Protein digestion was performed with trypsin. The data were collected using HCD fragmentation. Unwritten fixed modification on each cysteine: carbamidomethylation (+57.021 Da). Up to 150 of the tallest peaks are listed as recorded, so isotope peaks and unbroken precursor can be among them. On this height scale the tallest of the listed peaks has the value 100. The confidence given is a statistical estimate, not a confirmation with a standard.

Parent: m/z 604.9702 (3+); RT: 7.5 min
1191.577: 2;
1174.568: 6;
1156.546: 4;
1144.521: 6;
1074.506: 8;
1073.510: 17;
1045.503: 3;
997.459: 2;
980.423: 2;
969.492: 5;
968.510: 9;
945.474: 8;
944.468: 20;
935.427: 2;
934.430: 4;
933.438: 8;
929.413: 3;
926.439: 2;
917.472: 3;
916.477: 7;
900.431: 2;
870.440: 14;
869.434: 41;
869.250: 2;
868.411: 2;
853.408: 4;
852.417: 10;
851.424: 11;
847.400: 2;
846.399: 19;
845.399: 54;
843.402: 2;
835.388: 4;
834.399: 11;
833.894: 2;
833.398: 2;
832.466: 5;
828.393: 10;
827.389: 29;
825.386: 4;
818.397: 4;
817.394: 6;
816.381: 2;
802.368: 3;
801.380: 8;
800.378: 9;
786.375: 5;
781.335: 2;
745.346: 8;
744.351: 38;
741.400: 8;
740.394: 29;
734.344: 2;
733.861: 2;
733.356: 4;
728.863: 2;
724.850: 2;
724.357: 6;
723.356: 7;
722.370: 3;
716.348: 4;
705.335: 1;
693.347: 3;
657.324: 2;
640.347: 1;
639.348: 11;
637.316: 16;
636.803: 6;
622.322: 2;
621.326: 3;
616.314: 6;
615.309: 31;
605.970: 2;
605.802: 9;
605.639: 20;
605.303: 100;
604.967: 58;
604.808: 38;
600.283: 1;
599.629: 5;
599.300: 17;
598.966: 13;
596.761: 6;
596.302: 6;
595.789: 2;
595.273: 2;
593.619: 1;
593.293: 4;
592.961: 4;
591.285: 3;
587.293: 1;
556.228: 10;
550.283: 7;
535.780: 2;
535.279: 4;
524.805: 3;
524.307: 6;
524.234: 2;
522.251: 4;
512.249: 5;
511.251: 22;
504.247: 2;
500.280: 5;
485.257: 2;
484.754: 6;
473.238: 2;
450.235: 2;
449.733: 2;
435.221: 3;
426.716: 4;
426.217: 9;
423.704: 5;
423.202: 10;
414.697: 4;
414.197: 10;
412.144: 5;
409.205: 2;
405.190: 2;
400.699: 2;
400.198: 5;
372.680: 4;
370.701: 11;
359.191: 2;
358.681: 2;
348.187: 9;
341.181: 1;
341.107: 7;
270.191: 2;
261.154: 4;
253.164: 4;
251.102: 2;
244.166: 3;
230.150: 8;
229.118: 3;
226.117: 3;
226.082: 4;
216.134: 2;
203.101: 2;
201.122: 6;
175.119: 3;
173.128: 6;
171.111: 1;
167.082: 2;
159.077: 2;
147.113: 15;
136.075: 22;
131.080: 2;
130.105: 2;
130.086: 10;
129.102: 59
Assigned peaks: 147.113 -> y1+; 261.154 -> y2+; 131.080 -> y2++; 348.187 -> y3+; 511.251 -> y4+; 639.348 -> y5+; 740.394 -> y6+; 370.701 -> y6++; 869.434 -> y7+; 435.221 -> y7++; 968.510 -> y8+; 484.754 -> y8++; 535.279 -> y9++; 270.191 -> b2+; 615.309 -> b5+; 744.351 -> b6+; 372.680 -> b6++; 845.399 -> b7+; 423.202 -> b7++; 944.468 -> b8+; 1073.510 -> b9+; 1174.568 -> b10+; 733.356 -> b12++; 129.102 -> y1-H2O+; 130.086 -> y1-NH3+; 851.424 -> y7-H2O+; 852.417 -> y7-NH3+; 426.217 -> y7-H2O++; 591.285 -> y10-NH3++; 253.164 -> b2-NH3+; 827.389 -> b7-H2O+; 414.197 -> b7-H2O++; 1156.546 -> b10-H2O+; 825.386 -> b14-NH3++; 916.477 -> a8+; 598.966 -> p-H2O+++; 599.300 -> p-NH3+++; 604.967 -> p+++; 173.128 -> internal TV-CO; 201.122 -> internal TV; 229.118 -> internal VE; 230.150 -> internal TK; 251.102 -> internal YS; 341.181 -> internal ETK-H2O; 359.191 -> internal ETK; 136.075 -> imm Y; 130.105 -> y1-H2O+ iso1; 414.697 -> b7-H2O++ iso1; 423.704 -> b7++ iso1; 426.716 -> y7-H2O++ iso1; 485.257 -> y8++ iso1; 535.780 -> y9++ iso1; 599.629 -> p-NH3+++ iso1; 605.303 -> p+++ iso1; 605.639 -> p+++ iso2; 605.970 -> p+++ iso3; 616.314 -> b5+ iso1; 640.347 -> y5+ iso1; 733.861 -> b12++ iso1; 741.400 -> y6+ iso1; 828.393 -> b7-H2O+ iso1; 846.399 -> b7+ iso1; 847.400 -> b7+ iso2; 870.440 -> y7+ iso1; 945.474 -> b8+ iso1; 1074.506 -> b9+ iso1
Match: IRTDEETVETKYSNK (98%)
Modified residues: none; Formula: C76H125N21O30; Matched intensity: 72%; Cleavages seen: 11 of 14; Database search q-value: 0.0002